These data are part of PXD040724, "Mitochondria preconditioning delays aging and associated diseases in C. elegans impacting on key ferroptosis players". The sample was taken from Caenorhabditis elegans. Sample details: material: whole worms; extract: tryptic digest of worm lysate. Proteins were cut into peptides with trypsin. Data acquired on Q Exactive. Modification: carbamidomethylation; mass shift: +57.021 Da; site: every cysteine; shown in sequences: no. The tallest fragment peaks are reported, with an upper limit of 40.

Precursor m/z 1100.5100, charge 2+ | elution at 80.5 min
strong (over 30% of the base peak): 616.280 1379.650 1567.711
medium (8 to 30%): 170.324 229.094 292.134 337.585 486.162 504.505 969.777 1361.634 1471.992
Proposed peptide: NNGYAISTPTSEQYGGDGIAGK
ID confidence: about even
Peak labels:
229.094 b2
616.280 b6-NH3
1361.634 y14-H2O
1379.650 y14
1567.711 y16